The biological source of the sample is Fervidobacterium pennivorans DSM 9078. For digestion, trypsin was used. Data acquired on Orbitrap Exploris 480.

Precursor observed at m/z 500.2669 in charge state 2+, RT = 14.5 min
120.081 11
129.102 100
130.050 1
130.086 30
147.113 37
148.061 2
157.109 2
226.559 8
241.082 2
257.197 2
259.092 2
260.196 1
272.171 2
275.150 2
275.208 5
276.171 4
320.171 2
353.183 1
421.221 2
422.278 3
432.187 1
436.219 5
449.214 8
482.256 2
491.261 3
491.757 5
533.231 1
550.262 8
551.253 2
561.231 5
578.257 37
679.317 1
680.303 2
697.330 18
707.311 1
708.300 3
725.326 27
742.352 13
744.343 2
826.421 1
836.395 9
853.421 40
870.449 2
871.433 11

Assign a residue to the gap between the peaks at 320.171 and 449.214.
They sit 129.043 apart, and that matches glutamate (E) (residue mass 129.043).

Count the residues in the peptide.
The peptide has 7 residues.

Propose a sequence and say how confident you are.
1. RYEEFKK: 99%

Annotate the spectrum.
129.102: y1-H2O; 853.421: b6; 578.257: b4; 147.113: y1; 130.086: y1-NH3; 725.326: b5; 697.330: a5; 120.081: immonium F; 836.395: b6-NH3; 550.262: a4; 449.214: b3; 275.208: y2; 561.231: b4-NH3; 491.757: prec-NH3++; 276.171: internal FK; 708.300: b5-NH3; 491.261: prec-H2O++; 422.278: y3; 259.092: internal EE; 257.197: y2-H2O; 320.171: b2; 421.221: a3; 241.082: internal EE-H2O; 432.187: b3-NH3; 707.311: b5-H2O

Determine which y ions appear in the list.
y1, y2 and y3.